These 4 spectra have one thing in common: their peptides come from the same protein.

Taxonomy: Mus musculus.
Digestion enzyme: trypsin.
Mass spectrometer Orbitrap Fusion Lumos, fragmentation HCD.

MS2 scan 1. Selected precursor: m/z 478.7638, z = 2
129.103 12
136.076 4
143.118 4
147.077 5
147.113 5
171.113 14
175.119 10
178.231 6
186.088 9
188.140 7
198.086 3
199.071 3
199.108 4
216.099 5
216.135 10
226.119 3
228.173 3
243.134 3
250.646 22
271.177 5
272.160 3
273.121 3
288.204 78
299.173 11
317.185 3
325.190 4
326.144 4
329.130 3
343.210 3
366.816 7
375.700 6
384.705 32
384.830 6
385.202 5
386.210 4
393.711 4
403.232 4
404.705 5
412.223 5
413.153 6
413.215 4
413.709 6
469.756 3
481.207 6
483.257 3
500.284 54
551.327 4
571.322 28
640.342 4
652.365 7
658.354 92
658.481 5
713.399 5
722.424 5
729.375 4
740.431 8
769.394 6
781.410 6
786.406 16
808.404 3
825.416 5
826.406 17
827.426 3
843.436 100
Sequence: IGQSAPDIR [99%]
Assignments: y1 +R 175.119; y2 +I 288.204; y3 +D 403.232; y4 +P 500.284; y4^2+ 250.646; y5 +A 571.322; y6 +S 658.354; y7 +Q 786.406; y7^2+ 393.711; y8 +G 843.436; b2 +IG 171.113; b3 +Q 299.173; y4-NH3 483.257; y6-H2O 640.342; y7-NH3 769.394; y7-H2O^2+ 384.705; y8-NH3 826.406; y8-H2O^2+ 413.215; y8-NH3^2+ 413.709; a2 143.118; a3 271.177; prec-H2O^2+ 469.756; GQ internal 186.088; QS-H2O internal 198.086; QS internal 216.099; GQS internal 273.121

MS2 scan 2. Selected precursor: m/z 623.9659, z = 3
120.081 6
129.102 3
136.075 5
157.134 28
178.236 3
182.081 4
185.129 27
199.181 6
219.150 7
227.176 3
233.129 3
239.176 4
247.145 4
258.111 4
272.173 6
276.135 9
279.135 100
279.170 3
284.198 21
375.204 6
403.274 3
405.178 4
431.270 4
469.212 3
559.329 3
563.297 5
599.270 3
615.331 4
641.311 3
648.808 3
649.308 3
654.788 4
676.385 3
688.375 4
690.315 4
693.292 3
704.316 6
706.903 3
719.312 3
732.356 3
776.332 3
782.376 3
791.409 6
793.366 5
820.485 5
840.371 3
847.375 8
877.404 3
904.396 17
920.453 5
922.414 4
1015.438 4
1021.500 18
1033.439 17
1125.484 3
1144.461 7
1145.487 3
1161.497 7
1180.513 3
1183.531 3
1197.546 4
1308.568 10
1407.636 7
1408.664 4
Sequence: AIVFQEGPGSHPDQQPY [99%]
Assignments: y1 +Y 182.081; y2 +P 279.135; y10 1125.484; b2 +AI 185.129; b3 +V 284.198; b4 +F 431.270; b5 +Q 559.329; b6 +E 688.375; b14^2+ 732.356; a2 157.134; a4 403.274; VF-CO internal 219.150; VF internal 247.145; QE internal 258.111; FQ internal 276.135; VFQ internal 375.204; FQE internal 405.178; imm(F) 120.081; imm(Y) 136.075

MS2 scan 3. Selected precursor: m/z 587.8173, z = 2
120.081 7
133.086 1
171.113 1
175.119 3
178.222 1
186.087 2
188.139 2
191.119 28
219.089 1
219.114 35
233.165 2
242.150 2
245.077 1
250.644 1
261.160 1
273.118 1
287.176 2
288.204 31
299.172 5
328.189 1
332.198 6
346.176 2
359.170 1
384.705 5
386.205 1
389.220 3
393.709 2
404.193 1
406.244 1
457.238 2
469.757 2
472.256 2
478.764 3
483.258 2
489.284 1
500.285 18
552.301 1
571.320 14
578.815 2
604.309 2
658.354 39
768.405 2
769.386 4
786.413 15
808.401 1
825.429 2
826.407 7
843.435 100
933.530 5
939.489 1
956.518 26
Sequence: AFIGQSAPDIR [99%]
Assignments: y1 +R 175.119; y2 +I 288.204; y4 +PD 500.285; y5 +A 571.320; y6 +S 658.354; y7 +Q 786.413; y7^2+ 393.709; y8 +G 843.435; y9 +I 956.518; y9^2+ 478.764; y10^2+ +F 552.301; b2 +AF 219.114; b3 +I 332.198; b4 +G 389.220; b6 +QS 604.309; y3-NH3 386.205; y4-NH3 483.258; y7-H2O 768.405; y7-NH3 769.386; y7-H2O^2+ 384.705; y8-H2O 825.429; y8-NH3 826.407; y9-NH3 939.489; y9-H2O^2+ 469.757; a2 191.119; prec-H2O^2+ 578.815; IG internal 171.113; GQ internal 186.087; FI-CO internal 233.165; FI internal 261.160; IGQ internal 299.172; imm(F) 120.081

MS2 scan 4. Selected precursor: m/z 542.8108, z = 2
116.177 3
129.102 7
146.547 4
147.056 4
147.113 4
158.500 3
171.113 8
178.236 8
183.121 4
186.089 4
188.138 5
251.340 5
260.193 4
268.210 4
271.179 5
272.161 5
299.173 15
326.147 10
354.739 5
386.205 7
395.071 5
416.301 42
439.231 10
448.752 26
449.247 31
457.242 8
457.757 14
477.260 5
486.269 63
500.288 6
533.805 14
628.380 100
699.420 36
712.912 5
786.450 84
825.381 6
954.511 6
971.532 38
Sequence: IGQSAPDIRK [99%]
Assignments: y1 +K 147.113; y3 +IR 416.301; y5 +PD 628.380; y6 +A 699.420; y7 +S 786.450; y8^2+ +Q 457.757; y9 +G 971.532; y9^2+ 486.269; b2 +IG 171.113; b3 +Q 299.173; b4 +S 386.205; b5 +A 457.242; y1-H2O 129.102; y8-H2O^2+ 448.752; y8-NH3^2+ 449.247; y9-NH3 954.511; y9-H2O^2+ 477.260; b5-H2O 439.231; a3 271.179; prec-H2O^2+ 533.805; GQ internal 186.089

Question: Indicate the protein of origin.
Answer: LOC72520 protein (LOC72520, Q811J2).

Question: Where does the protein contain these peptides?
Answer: AIVFQEGPGSHPDQQPY (115-131), AFIGQSAPDIR (444-454), IGQSAPDIR (446-454), IGQSAPDIRK (446-455).

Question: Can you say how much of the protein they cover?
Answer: That is 29 of 496 residues, so 6%.